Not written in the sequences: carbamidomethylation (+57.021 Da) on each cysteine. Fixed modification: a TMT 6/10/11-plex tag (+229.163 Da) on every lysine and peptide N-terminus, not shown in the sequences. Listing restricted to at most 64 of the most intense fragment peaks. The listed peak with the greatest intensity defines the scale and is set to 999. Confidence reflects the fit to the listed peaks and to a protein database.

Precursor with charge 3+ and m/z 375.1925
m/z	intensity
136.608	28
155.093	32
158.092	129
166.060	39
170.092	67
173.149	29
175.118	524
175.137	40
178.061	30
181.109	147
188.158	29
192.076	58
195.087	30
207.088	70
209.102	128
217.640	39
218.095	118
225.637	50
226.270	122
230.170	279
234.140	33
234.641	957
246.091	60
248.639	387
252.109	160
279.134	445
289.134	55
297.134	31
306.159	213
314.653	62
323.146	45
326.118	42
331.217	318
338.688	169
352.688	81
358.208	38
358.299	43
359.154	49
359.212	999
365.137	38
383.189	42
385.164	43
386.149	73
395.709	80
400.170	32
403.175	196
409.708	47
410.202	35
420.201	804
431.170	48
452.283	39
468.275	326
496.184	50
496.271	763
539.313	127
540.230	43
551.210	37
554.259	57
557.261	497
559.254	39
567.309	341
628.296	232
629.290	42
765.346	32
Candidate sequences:
1. EHAHNMR, probability 99%
Molecular formula: C43[13C]4H75N16[15N]O13S | Monoisotopic mass: 1122.5556 Da | Precursor mass error: +0.1 ppm | Explained intensity: 74% | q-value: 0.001 | Termini: one end was not made by the enzyme
Explained peaks:
mz,ion
158.092,y(1)-17
175.118,y(1)
181.109,int. HA-28
209.102,int. HA
218.095,int. NM-28
230.170,cleaved tag
246.091,int. NM
248.639,b(2)^2
252.109,int. HN
279.134,y(4)^2
289.134,y(2)-17
306.159,y(2)
314.653,y(5)^2
323.146,int. AHN
331.217,a(1)
352.688,b(4)^2
359.212,b(1)
403.175,y(3)-17
409.708,b(5)^2
420.201,y(3)
468.275,a(2)
496.271,b(2)
539.313,a(3)
540.230,y(4)-17
557.261,y(4)
567.309,b(3)
628.296,y(5)

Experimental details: The sample comes from Homo sapiens. The proteins were cleaved with trypsin. The mass spectrometer used was Orbitrap Fusion, with HCD as the fragmentation method.